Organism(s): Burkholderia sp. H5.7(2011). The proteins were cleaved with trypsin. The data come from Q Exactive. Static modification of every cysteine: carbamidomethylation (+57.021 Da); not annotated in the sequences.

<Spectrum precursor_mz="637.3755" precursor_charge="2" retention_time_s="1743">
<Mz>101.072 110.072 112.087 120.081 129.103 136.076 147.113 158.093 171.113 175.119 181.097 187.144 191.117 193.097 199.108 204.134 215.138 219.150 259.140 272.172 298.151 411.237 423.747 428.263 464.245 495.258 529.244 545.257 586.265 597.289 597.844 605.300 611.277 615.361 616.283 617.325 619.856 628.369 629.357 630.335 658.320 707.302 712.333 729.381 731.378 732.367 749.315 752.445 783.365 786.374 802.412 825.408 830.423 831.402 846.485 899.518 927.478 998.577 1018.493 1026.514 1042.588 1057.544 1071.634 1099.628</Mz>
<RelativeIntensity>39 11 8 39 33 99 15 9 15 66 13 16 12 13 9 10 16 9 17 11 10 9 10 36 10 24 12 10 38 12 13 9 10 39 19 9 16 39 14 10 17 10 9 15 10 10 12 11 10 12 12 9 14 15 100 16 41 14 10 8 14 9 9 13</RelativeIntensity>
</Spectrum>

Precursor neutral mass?
Multiplying (m/z − 1.00728) by 2 gives a neutral mass of 1272.736 Da.

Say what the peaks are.
y1 +R = 175.119 | y8 = 846.485 | y8++ = 423.747 | b2 +LT = 215.138 | b4 +GR = 428.263 | b8 = 752.445 | b9 +F = 899.518 | b10 +V = 998.577 | b11 +T = 1099.628 | y1-NH3 = 158.093 | y2-NH3 = 259.140 | y10-NH3 = 1042.588 | b4-NH3 = 411.237 | a2 = 187.144 | a11 = 1071.634 | precursor-H2O++ = 628.369 | immonium R-NH3 = 112.087 | immonium F = 120.081

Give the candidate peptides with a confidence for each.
{"LTGRPGVAFVTR": "99%"}

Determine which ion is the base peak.
m/z 846.485 is assigned as y8, that is, the last 8 residues (PGVAFVTR), charge 1+.

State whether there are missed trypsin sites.
None were missed.

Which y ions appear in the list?
y1 and y8.

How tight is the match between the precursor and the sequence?
Taking 637.3724 as the calculated m/z, the error equals +4.9 ppm.